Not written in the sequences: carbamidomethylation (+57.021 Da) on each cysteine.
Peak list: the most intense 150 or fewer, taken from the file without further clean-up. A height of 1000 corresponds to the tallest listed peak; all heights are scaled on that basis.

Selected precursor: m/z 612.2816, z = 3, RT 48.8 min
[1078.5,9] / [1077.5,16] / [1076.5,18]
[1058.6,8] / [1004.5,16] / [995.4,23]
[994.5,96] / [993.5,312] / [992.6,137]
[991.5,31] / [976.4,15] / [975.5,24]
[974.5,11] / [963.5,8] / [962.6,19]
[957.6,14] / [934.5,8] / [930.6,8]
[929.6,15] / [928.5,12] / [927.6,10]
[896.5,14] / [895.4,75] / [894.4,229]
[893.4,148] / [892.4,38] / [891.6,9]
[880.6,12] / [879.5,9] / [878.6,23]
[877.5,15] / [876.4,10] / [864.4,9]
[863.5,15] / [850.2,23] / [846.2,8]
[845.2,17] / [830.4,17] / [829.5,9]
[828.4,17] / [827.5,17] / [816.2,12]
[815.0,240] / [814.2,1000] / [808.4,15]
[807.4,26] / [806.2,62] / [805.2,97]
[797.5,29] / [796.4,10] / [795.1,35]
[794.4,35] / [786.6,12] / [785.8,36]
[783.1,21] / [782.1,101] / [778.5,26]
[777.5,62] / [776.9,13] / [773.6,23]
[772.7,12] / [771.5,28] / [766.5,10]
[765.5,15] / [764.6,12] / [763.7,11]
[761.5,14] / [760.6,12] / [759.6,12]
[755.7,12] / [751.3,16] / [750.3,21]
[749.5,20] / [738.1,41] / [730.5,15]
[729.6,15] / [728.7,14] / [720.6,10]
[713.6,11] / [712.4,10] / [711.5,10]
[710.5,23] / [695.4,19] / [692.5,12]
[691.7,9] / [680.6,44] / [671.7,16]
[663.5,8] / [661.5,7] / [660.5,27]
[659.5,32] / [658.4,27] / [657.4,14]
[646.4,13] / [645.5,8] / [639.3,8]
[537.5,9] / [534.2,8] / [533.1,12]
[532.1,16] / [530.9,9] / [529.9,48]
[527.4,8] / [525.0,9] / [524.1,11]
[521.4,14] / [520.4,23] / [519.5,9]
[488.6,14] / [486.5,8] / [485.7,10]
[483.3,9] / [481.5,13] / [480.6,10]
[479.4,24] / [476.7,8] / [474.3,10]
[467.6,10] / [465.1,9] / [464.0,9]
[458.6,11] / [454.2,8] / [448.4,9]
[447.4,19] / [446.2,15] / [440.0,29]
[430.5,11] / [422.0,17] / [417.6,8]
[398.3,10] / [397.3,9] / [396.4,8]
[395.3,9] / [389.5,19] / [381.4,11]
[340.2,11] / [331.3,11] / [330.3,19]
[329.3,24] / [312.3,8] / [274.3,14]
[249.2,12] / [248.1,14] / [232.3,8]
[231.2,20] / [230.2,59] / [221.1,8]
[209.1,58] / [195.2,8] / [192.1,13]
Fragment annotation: y13(2+) 814.2; y8 993.5; y13-18(2+) 805.2; y8 M+1 994.5; y6 777.5; b2 209.1; b9(2+) 529.9; y5 680.6; y7(2+) 440.0; y6 M+1 778.5; b8(2+) 479.4; y7 878.6; y7 M+1 879.5
Putative peptide: AHPFNQM[Oxidation]DTPEEFKK
Confidence: 90%
Next best: none found
Mods: oxidation on M7
Molecular formula: C81H119N21O26S
Calculated monoisotopic mass: 1833.8356 Da
Precursor mass error: -6.9 ppm
Matched intensity: 38%
Bond coverage: 5 of 14
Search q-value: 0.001
Order not fixed by the main ion series: A1-H2, P3-M7, E11-K15

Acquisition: Recorded for this sample: organism: Bdellovibrio bacteriovorus; material: cells; extract: sucrose gradient top fraction (soluble cytosolic proteins); method: LTQ Orbitrap Velos, CID, 120 min stepped gradient. The proteins were cleaved with trypsin. Peptides were fragmented with CID. The fragment scans are low resolution (about ±0.5 m/z).